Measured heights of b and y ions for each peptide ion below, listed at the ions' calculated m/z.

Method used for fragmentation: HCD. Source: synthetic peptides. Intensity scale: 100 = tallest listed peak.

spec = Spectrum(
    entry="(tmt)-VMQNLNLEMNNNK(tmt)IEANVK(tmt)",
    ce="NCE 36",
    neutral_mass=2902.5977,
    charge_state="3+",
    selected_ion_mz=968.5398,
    mz_values=[329.239, 376.276, 460.279, 475.344, 588.338, 589.387, 630.408, 660.424, 687.429, 702.381, 744.451, 789.467, 801.472, 815.465, 866.993, 902.551, 929.508, 931.514, 988.056, 1001.534, 1042.592, 1045.077, 1058.076, 1101.620, 1122.598, 1158.116, 1158.641, 1171.634, 1215.138, 1222.670, 1259.809, 1264.672, 1288.190, 1302.675, 1416.718, 1644.804],
    intensity_values=[72, 100, 41, 25, 35, 23, 11, 62, 11, 47, 10, 40, 10, 29, 14, 27, 37, 17, 16, 18, 19, 9, 6, 5, 9, 6, 10, 23, 11, 5, 6, 6, 7, 8, 4, 4],
    ann=["b1", "y1", "b2", "y2", "b3", "y3", "y7^2", "y4", "y8^2", "b4", "y9^2", "y5", "y10^2", "b5", "y11^2", "y6", "b6", "y12^2", "y13^2", "b13^2", "b7", "y14^2", "b14^2", "y15^2", "b15^2", "b16^2", "y16^2", "b8", "b17^2", "y17^2", "y7", "b18^2", "y18^2", "b9", "b10", "b12"]
)

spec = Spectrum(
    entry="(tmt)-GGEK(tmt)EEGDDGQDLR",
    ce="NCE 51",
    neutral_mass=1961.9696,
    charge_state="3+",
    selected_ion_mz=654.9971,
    mz_values=[175.119, 287.192, 288.203, 344.213, 415.760, 473.256, 480.282, 544.803, 588.310, 630.827, 688.341, 703.337, 875.385],
    intensity_values=[65, 5, 100, 6, 4, 13, 4, 3, 17, 5, 4, 6, 2],
    ann=["y1", "b1", "y2", "b2", "b4^2", "b3", "b5^2", "b6^2", "y5", "b8^2", "b9^2", "y6", "y8"]
)

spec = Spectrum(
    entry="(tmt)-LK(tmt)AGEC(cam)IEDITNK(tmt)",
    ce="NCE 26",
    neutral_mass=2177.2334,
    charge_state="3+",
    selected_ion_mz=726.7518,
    mz_values=[343.254, 350.760, 376.276, 386.278, 479.310, 490.319, 559.326, 591.366, 615.868, 680.389, 704.450, 737.902, 794.444, 819.477, 844.968, 901.990, 918.500, 948.520, 1061.604, 1117.644, 1221.635],
    intensity_values=[4, 5, 11, 3, 21, 22, 21, 57, 29, 45, 38, 100, 61, 27, 24, 8, 6, 23, 4, 2, 7],
    ann=["b1", "b2^2", "y1", "b3^2", "b5^2", "y2", "b6^2", "y3", "b7^2", "b8^2", "y4", "b9^2", "b10^2", "y5", "b11^2", "b12^2", "y12^2", "y6", "y7", "b6", "y8"]
)

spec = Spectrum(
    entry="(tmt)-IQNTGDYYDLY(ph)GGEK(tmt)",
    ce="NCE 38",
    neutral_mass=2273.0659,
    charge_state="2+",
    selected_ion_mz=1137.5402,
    mz_values=[343.254, 376.276, 471.313, 505.318, 562.340, 585.356, 619.361, 686.403, 743.425, 858.452, 862.391, 975.475, 1021.515, 1090.502, 1184.578, 1253.565, 1299.605, 1412.690, 1416.629],
    intensity_values=[85, 100, 64, 25, 27, 40, 55, 23, 15, 95, 25, 43, 17, 14, 10, 14, 40, 9, 11],
    ann=["b1", "y1", "b2", "y2", "y3", "b3", "y4", "b4", "b5", "b6", "y5", "y6", "b7", "y7", "b8", "y8", "b9", "b10", "y9"]
)

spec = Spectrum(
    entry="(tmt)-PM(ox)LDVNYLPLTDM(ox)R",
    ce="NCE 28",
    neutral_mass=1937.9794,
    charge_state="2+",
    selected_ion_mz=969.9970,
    mz_values=[322.154, 702.369, 748.366, 1191.628],
    intensity_values=[100, 50, 25, 25],
    ann=["y2", "b4", "y6", "b8"]
)

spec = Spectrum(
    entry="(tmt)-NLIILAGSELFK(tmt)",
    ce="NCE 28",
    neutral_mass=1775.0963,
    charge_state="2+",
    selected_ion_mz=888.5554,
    mz_values=[344.213, 376.276, 457.297, 523.344, 570.381, 636.428, 683.465, 765.471, 796.549, 852.503, 867.586, 909.524, 924.608, 980.561, 1011.640, 1093.646, 1140.683, 1206.729, 1253.767, 1319.814, 1400.835, 1432.898],
    intensity_values=[26, 34, 58, 26, 100, 23, 81, 10, 64, 19, 55, 75, 14, 69, 8, 70, 15, 81, 14, 33, 12, 14],
    ann=["b1", "y1", "b2", "y2", "b3", "y3", "b4", "y4", "b5", "y5", "b6", "y6", "b7", "y7", "b8", "y8", "b9", "y9", "b10", "y10", "b11", "y11"]
)

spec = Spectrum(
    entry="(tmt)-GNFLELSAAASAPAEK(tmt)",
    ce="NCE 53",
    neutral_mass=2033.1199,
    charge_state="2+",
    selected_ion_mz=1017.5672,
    mz_values=[287.192, 376.276, 401.235, 505.318, 548.303, 576.355, 661.387, 673.408, 790.430, 903.514, 990.546, 1044.589, 1061.583],
    intensity_values=[42, 24, 100, 7, 73, 5, 38, 10, 42, 8, 7, 2, 2],
    ann=["b1", "y1", "b2", "y2", "b3", "y3", "b4", "y4", "b5", "b6", "b7", "y9", "b8"]
)

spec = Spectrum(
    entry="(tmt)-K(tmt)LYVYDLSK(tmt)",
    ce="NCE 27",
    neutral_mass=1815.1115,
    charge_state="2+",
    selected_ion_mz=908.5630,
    mz_values=[376.276, 576.392, 587.428, 1240.734],
    intensity_values=[20, 100, 40, 60],
    ann=["y1", "y3", "b1", "b6"]
)

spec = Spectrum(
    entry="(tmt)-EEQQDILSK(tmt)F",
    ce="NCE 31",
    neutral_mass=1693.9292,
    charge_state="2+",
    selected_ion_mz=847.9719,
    mz_values=[359.213, 488.255, 523.344, 610.376, 616.314, 723.460, 744.373, 765.432, 836.544, 859.399, 951.571, 972.484, 1079.630, 1085.568, 1172.600, 1207.688, 1336.731],
    intensity_values=[26, 30, 18, 34, 18, 34, 16, 42, 54, 100, 18, 34, 16, 28, 12, 15, 14],
    ann=["b1", "b2", "y2", "y3", "b3", "y4", "b4", "b9^2", "y5", "b5", "y6", "b6", "y7", "b7", "b8", "y8", "y9"]
)

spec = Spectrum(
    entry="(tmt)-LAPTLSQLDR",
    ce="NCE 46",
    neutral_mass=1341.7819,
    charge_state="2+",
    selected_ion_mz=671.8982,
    mz_values=[175.119, 290.146, 343.254, 403.230, 414.291, 511.344, 531.289, 612.392, 618.321, 725.476, 731.405, 812.508, 832.452, 929.505, 1000.542],
    intensity_values=[100, 7, 74, 5, 52, 3, 3, 21, 4, 5, 3, 3, 2, 6, 4],
    ann=["y1", "y2", "b1", "y3", "b2", "b3", "y4", "b4", "y5", "b5", "y6", "b6", "y7", "y8", "y9"]
)